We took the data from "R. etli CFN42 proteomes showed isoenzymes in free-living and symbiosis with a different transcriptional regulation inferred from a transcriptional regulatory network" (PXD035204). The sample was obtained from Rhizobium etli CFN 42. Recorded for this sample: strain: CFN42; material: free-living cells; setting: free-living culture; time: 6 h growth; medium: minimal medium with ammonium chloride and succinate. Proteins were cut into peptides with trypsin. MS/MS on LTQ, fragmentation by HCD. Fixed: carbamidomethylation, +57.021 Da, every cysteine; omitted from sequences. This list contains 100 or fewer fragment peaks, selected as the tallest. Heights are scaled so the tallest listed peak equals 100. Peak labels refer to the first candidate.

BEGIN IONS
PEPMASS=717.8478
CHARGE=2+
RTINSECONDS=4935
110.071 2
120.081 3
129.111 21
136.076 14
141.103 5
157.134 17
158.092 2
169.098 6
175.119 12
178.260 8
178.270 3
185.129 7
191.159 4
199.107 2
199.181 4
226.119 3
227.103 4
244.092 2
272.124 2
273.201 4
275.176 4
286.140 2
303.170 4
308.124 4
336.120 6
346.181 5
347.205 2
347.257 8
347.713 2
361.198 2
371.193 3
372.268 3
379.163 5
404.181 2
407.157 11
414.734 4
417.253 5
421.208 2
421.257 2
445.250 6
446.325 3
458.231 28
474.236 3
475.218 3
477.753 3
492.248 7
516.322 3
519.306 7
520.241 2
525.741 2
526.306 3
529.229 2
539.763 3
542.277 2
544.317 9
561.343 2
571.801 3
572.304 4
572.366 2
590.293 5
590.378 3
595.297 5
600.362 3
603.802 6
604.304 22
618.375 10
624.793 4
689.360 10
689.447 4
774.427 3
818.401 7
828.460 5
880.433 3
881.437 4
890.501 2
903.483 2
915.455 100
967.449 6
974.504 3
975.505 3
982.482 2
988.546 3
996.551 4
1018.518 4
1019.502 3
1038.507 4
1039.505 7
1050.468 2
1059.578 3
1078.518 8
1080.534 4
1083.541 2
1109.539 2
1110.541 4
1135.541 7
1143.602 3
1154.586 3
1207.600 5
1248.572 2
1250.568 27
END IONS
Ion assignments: 136.076 Y immonium; 157.134 a2; 158.092 y1-NH3; 175.119 y1; 185.129 b2; 199.107 int. PE-CO; 227.103 int. PE; 244.092 int. NE; 286.140 int. LN[Deamidated]G; 336.120 int. N[Deamidated]GY; 347.205 y3; 458.231 y8++; 492.248 a5; 520.241 b5; 539.763 y9++; 590.293 y5; 689.360 y6; 818.401 y7; 915.455 y8; 1078.518 y9; 1135.541 y10; 1250.568 y11
Peptide call: ALN[Deamidated]GYPEVNEATR
Estimated confidence: confident, 99%
Not ruled out: none
PTMs: deamidation on N3
Mass error: +1.7 ppm
Bond coverage: 9 of 12
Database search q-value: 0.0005
From protein: Transcriptional regulator protein, LacI family (aglR, Q2KCC5)
Species: Rhizobium etli